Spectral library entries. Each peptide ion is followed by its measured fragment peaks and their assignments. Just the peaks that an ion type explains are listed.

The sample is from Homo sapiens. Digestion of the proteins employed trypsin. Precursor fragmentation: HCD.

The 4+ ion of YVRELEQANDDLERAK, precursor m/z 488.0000
129.103 (10) (y1-H2O+)
136.076 (43) (immonium Y)
147.113 (6) (y1+)
186.087 (42) (AN internal)
201.123 (6) (y2-NH3+)
215.139 (49) (EL-CO internal)
235.144 (20) (a2+)
243.134 (63) (EL internal)
263.140 (4) (b2+)
308.693 (9) (y5++)
366.206 (9) (y6++)
374.251 (7) (y3+)
395.710 (4) (b6++)
423.718 (5) (y7++)
472.224 (4) (y8-NH3++)
480.740 (15) (y8++)
503.293 (15) (y4+)
507.745 (4) (y9-NH3++)
514.264 (4) (DLER internal)
516.259 (21) (y9++)
528.279 (8) (RELE internal)
548.283 (12) (b4+)
562.953 (7) (y14+++)
571.284 (9) (y10-H2O++)
571.778 (23) (y10-NH3++)
580.288 (7) (y10++)
595.974 (6) (y15+++)
596.307 (8) (y15+++ isotope)
616.378 (13) (y5+)
633.374 (7) (a5+)
635.804 (5) (y11-H2O++)
661.367 (18) (b5+)
713.395 (4) (y6-H2O+)
731.405 (100) (y6+)
846.432 (11) (y7+)
918.468 (4) (b7+)
960.470 (7) (y8+)
Est. probability: 99%